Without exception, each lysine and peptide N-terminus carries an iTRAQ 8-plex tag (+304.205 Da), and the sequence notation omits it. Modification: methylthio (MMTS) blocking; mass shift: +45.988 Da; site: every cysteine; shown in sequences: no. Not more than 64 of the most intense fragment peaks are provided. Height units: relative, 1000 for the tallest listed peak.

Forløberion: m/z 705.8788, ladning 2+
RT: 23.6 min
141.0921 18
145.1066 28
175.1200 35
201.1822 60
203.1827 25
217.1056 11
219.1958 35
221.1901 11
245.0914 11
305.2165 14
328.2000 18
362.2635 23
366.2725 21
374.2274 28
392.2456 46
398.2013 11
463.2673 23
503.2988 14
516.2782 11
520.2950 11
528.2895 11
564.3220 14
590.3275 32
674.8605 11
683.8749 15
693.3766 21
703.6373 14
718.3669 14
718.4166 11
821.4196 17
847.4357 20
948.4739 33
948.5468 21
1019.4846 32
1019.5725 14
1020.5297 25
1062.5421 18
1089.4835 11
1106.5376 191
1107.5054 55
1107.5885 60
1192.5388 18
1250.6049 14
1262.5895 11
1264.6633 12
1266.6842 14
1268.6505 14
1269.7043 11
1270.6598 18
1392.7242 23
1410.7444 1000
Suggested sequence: SATEQSGTGIR (confidence 99%)
Modified residues: only the fixed ones | Molecular formula: C50[13C]7H99N18[15N]O22 | Theoretical neutral mass: 1409.7417 Da | Explained intensity: 65% | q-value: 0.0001 | Protein: Apoptosis-inducing factor 1, mitochondrial (AIFM1, O95831) | Taxon: Homo sapiens | Order not fixed by the main ion series: G7-I10
Assignments: [(175.1200, "y1"), (328.2000, "y3-NH3"), (392.2456, "b1"), (503.2988, "y5"), (564.3220, "b3"), (590.3275, "y6"), (693.3766, "b4"), (821.4196, "b5"), (847.4357, "y8"), (948.4739, "y9"), (1106.5376, "b9-NH3"), (1410.7444, "p")]

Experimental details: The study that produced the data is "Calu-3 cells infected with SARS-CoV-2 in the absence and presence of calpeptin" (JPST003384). The biological source of the sample is Homo sapiens. The sample: strain: Calu-3; material: cells. The protein sample was treated with trypsin for digestion. For these measurements the instrument was TripleTOF 5600.